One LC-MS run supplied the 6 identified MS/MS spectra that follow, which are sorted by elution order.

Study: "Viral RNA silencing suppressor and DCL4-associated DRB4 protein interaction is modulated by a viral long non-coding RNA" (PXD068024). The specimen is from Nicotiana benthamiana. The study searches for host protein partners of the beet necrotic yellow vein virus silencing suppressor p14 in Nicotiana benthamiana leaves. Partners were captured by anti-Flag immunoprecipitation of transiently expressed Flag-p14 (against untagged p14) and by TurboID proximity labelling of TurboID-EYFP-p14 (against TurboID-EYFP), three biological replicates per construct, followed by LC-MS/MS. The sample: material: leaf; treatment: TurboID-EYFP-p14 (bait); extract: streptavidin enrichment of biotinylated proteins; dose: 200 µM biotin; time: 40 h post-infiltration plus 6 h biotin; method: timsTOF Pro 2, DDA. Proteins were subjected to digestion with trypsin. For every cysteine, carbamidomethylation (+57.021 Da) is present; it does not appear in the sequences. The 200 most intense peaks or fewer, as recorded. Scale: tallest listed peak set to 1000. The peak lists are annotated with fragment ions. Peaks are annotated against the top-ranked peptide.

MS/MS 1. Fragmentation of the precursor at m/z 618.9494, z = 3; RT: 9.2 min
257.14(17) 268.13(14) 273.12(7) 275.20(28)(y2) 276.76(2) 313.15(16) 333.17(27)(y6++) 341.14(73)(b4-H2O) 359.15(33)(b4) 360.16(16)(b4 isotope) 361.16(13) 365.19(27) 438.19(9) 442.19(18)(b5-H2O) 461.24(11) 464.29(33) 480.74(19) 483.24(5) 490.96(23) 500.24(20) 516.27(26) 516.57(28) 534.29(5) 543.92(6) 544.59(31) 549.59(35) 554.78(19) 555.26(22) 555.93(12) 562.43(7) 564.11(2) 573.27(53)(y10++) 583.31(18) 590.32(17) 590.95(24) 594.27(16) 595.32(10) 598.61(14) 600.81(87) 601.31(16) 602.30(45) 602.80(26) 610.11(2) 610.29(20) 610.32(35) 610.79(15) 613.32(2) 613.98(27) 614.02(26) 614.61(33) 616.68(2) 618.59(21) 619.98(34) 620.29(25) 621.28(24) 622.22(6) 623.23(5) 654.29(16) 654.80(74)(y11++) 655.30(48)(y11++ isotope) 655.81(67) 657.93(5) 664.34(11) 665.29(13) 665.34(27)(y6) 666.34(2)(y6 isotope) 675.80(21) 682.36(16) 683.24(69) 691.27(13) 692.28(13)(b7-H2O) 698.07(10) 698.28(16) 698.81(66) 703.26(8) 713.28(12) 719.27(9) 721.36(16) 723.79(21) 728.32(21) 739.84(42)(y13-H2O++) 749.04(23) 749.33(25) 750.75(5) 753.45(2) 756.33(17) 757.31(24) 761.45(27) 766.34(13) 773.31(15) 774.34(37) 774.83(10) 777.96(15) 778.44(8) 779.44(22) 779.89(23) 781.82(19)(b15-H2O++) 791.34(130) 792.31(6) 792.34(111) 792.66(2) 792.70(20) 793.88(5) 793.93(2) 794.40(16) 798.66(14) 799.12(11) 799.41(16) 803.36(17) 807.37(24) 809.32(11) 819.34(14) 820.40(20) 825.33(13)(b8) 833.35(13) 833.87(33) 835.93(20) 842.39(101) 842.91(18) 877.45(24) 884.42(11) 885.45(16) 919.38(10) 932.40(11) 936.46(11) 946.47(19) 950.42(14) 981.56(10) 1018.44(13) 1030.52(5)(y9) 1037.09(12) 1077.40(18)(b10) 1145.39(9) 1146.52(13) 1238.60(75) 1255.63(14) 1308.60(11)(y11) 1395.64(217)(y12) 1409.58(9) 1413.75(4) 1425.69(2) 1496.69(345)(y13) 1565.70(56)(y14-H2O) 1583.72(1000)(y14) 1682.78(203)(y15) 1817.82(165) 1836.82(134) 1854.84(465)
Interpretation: GDVSTSYDHDISSTDKK 99%
Theoretical neutral mass: 1853.8279 Da

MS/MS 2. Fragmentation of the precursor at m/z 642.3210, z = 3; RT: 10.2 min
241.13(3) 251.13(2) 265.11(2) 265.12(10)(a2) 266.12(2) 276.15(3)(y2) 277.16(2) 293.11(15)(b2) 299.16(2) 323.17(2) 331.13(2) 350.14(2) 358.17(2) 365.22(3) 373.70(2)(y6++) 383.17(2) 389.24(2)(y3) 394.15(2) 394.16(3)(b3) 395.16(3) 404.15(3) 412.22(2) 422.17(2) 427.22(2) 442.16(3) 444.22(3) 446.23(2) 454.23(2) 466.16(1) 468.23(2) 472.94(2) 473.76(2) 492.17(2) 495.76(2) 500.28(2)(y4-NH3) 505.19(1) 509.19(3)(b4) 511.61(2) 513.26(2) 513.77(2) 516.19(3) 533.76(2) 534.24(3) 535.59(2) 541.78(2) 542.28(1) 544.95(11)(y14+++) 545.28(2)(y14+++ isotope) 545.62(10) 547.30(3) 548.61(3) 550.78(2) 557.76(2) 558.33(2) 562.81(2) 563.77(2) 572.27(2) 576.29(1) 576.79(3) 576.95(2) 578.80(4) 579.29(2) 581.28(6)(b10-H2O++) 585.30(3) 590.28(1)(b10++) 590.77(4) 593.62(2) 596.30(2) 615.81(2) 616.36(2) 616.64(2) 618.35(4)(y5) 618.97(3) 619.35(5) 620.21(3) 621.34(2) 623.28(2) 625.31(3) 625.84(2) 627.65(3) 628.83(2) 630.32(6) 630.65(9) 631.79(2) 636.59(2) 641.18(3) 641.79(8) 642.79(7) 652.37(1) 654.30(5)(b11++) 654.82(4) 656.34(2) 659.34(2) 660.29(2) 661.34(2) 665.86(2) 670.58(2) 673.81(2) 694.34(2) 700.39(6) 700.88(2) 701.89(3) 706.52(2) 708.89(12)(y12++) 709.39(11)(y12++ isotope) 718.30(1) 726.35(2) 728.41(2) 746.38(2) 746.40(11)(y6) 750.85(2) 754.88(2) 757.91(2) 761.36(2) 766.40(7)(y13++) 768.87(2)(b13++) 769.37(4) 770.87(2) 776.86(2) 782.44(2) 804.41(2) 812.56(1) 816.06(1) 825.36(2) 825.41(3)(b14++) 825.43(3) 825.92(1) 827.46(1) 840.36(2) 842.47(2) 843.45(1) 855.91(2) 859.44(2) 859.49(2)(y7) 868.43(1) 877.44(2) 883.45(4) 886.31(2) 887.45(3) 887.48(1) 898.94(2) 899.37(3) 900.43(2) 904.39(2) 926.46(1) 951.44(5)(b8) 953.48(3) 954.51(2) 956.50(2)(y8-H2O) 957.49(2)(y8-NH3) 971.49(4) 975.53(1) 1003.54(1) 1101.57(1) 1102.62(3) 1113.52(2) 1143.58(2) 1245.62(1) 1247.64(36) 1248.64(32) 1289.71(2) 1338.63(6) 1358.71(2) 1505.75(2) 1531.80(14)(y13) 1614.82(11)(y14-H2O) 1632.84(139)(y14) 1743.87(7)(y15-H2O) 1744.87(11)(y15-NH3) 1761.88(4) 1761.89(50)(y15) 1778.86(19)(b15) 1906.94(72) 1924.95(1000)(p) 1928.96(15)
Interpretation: YETDEGKKDIQTQLEK 90%
Theoretical neutral mass: 1923.9426 Da

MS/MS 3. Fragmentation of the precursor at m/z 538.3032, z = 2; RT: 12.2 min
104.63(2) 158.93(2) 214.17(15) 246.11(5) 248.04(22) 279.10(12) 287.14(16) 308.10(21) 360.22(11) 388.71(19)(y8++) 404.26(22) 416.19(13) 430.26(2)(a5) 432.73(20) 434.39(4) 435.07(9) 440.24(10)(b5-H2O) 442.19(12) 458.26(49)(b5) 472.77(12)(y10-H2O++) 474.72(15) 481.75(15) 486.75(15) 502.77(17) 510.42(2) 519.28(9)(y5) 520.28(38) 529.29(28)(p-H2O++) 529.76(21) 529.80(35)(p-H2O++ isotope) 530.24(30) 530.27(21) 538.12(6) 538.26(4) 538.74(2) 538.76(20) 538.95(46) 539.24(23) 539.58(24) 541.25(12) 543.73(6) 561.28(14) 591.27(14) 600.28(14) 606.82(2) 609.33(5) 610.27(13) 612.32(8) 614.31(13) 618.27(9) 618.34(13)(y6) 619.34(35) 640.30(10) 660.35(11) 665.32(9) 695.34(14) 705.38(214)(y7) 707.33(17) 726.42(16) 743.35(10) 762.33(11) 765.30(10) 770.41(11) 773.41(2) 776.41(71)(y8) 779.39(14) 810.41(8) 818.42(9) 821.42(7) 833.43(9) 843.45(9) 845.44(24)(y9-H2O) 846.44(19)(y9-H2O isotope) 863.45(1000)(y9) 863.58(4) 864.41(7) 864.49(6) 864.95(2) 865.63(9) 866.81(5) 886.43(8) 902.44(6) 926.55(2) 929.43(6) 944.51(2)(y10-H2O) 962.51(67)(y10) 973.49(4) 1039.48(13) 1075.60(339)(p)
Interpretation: LVSASVDGTVK 99%
Theoretical neutral mass: 1074.5921 Da

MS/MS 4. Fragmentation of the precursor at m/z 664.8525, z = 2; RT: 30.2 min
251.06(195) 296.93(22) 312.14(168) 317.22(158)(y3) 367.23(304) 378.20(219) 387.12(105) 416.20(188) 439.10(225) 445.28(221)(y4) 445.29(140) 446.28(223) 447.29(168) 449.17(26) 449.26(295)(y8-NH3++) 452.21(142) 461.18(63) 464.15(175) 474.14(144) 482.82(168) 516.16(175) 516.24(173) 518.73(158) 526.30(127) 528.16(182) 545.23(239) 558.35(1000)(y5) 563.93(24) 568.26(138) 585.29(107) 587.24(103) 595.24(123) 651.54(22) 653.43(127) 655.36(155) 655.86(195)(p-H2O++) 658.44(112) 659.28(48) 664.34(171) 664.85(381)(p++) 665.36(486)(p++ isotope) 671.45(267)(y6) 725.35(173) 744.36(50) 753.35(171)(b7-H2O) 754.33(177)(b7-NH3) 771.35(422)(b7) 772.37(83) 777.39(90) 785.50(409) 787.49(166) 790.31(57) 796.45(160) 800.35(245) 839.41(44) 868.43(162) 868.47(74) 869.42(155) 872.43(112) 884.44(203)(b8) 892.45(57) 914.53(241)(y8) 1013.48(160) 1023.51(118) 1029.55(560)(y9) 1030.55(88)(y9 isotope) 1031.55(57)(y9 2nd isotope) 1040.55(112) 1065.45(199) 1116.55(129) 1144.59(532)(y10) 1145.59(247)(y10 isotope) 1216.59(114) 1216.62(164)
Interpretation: LADDENLLQGLK 99%
Theoretical neutral mass: 1327.6983 Da

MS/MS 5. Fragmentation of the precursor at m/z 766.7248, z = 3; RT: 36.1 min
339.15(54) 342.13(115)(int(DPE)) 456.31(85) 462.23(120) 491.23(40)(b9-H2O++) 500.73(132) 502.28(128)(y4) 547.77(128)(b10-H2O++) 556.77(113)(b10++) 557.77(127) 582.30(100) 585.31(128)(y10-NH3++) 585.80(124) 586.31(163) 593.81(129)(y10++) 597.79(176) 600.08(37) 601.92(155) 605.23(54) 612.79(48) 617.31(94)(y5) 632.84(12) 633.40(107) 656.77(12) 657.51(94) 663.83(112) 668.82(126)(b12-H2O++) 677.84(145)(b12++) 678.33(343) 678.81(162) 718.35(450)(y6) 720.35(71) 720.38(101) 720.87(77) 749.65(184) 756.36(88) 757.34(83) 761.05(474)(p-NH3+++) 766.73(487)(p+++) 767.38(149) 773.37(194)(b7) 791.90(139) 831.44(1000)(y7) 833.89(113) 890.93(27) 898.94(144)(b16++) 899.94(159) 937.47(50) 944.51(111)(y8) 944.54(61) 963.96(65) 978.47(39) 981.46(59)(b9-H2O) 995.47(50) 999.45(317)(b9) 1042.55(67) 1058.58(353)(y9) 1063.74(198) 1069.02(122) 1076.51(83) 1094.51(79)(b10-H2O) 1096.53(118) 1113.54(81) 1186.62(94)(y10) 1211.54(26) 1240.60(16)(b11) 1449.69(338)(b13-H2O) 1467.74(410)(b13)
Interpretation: QAKAMQDPEIQNILTDPVMR 90%
Theoretical neutral mass: 2297.1508 Da

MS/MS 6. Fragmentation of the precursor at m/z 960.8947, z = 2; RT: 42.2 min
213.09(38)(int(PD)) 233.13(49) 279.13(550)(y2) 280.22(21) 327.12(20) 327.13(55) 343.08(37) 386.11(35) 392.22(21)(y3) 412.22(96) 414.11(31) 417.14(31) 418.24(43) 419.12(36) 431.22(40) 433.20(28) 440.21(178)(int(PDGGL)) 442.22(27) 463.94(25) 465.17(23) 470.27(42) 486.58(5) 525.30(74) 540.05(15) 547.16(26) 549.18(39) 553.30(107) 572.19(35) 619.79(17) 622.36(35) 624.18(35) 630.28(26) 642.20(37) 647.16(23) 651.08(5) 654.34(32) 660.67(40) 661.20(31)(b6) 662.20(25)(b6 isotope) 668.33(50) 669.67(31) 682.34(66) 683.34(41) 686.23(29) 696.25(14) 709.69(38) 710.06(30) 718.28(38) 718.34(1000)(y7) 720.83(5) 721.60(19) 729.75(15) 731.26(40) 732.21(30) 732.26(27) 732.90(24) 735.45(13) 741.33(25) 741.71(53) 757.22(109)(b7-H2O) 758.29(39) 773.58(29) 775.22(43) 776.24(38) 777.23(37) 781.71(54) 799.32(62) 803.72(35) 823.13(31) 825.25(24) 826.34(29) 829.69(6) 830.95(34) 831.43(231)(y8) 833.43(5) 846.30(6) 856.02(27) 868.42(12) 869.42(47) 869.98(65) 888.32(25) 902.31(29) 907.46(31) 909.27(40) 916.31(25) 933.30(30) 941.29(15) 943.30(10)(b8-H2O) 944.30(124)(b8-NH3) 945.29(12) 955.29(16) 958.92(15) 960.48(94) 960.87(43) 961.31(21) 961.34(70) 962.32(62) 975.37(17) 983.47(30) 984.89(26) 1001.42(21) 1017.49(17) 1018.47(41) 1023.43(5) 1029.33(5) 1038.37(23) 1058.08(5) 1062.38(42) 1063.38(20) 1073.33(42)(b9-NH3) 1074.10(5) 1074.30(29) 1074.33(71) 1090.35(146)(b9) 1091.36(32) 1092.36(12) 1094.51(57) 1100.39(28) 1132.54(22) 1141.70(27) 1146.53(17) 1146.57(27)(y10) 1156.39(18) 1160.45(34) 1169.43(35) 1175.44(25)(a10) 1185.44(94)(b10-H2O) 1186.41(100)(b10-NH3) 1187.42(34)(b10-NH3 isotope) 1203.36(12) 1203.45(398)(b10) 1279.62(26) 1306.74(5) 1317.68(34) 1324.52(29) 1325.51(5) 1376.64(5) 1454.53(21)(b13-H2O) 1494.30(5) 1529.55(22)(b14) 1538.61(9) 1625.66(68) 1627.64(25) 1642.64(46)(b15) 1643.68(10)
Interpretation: DDEGEDNWELPDGGLPY 90%
Theoretical neutral mass: 1919.7697 Da